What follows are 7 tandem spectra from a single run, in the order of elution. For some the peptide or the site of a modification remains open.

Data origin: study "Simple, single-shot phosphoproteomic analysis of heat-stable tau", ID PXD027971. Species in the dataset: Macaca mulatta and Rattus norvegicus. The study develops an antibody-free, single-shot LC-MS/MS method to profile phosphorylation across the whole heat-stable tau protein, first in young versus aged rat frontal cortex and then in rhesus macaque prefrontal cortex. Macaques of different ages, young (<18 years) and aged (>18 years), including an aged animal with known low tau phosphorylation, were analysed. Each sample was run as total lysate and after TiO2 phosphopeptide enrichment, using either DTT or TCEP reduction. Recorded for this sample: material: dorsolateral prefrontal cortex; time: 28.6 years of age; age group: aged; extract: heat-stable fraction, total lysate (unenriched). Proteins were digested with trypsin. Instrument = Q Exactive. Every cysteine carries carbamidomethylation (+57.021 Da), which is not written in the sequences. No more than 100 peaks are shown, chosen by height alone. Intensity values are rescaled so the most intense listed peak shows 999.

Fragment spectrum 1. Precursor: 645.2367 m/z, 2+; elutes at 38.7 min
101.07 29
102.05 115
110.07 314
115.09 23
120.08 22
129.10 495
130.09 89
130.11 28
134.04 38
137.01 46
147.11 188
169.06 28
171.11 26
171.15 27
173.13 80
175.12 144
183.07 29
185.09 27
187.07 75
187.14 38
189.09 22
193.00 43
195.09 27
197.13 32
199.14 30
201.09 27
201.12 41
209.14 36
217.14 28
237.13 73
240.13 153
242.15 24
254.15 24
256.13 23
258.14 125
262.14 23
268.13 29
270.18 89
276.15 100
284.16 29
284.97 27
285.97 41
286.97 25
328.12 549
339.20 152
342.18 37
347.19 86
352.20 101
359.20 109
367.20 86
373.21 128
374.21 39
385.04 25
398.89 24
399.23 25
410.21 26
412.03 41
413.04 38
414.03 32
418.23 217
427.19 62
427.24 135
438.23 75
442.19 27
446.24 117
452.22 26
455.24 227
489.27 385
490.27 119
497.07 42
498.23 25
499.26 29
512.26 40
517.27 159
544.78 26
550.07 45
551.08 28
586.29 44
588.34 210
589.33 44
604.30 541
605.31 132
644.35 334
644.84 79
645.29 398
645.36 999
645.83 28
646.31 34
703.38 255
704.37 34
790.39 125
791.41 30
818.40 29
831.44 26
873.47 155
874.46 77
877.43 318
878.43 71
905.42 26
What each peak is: nothing assigned
Sequence: unassigned

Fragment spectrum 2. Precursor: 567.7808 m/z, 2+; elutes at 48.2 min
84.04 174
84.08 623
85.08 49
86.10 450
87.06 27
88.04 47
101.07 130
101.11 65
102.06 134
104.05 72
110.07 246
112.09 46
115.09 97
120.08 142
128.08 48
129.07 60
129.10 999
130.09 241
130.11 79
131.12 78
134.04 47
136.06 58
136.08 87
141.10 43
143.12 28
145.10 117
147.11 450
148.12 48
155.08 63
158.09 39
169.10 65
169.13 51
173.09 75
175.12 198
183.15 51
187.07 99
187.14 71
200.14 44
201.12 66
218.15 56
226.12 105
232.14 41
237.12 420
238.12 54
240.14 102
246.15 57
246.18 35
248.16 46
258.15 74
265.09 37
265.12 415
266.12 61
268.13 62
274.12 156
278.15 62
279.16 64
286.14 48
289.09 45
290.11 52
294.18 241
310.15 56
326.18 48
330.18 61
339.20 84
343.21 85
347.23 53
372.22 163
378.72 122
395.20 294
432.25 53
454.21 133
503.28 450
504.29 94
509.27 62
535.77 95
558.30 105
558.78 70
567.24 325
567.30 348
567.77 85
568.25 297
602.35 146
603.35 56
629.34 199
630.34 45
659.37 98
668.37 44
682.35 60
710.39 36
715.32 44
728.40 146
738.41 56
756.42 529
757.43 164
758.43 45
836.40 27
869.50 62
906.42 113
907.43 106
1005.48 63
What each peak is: nothing assigned
Sequence: unknown

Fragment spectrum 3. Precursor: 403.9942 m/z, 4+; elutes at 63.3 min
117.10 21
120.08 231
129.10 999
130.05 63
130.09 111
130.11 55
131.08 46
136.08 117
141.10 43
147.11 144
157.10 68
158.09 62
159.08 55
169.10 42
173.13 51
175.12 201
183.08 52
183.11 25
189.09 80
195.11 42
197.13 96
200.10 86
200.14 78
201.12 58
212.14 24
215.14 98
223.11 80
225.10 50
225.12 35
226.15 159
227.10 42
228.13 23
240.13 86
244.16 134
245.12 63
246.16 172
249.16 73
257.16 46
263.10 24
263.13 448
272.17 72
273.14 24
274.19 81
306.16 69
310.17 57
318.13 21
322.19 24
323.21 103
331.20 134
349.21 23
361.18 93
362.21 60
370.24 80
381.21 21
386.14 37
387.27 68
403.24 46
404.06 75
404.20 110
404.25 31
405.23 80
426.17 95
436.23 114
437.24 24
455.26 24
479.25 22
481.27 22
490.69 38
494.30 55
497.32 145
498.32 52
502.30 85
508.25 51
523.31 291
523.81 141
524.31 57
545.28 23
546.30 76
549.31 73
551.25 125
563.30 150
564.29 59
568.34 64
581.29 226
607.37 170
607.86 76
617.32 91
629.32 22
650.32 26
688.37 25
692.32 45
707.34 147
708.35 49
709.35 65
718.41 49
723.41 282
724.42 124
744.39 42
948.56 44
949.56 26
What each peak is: nothing assigned
Sequence: unknown

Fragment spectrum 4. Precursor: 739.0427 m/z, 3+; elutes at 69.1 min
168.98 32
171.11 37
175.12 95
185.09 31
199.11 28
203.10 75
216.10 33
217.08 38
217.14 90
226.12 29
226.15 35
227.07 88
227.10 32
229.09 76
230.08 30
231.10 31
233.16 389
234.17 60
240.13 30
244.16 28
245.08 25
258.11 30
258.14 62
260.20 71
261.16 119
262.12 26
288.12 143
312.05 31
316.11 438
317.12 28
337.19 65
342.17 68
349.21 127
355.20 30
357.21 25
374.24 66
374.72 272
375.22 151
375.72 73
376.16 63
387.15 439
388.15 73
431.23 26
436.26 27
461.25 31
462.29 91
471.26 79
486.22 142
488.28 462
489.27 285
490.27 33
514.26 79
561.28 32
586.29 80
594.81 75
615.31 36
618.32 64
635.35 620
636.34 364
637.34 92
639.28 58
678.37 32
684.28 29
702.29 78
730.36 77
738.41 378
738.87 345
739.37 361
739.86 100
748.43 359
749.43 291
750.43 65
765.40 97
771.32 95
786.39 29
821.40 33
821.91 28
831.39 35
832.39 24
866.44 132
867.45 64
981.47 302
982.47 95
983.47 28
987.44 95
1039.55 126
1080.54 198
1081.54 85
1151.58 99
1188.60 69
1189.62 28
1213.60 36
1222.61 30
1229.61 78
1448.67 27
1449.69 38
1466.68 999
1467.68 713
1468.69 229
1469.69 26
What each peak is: nothing assigned
Sequence: no confident match

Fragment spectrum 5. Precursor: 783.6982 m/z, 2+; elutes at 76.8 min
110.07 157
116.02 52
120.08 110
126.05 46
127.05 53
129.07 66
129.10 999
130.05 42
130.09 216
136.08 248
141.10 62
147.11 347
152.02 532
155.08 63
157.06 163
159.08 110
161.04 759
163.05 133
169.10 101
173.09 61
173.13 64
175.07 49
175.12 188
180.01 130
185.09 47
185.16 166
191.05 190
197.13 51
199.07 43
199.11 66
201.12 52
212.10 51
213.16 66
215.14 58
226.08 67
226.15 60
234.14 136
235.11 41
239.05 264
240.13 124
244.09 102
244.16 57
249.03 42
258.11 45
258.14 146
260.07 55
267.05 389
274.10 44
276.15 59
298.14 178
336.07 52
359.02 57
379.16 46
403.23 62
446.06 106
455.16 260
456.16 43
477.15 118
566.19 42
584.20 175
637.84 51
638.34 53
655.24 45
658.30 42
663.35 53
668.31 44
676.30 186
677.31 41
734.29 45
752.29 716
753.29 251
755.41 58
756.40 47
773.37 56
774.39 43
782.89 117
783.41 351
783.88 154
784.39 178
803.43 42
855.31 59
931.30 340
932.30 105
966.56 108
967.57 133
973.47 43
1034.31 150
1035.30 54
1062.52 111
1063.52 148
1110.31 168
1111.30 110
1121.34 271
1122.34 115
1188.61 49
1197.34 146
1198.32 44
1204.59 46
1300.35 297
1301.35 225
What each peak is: nothing assigned
Sequence: unidentified

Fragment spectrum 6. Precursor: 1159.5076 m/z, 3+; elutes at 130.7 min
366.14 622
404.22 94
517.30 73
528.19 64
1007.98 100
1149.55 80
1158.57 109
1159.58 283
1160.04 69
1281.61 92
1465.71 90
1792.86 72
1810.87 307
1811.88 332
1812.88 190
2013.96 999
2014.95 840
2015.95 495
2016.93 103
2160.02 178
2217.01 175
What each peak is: nothing assigned
Sequence: unassigned

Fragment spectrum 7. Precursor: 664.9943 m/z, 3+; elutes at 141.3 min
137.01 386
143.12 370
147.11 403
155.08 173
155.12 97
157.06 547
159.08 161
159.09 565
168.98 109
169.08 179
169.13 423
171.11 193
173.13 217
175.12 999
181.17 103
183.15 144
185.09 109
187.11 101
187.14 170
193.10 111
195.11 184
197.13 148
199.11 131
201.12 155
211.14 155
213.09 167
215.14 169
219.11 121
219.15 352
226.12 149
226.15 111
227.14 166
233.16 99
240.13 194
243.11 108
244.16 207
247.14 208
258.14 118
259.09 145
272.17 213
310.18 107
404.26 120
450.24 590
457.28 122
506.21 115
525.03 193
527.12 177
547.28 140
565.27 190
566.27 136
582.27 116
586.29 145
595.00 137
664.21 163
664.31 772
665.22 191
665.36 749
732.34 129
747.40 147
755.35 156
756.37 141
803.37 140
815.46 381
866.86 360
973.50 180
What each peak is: nothing assigned
Sequence: unidentified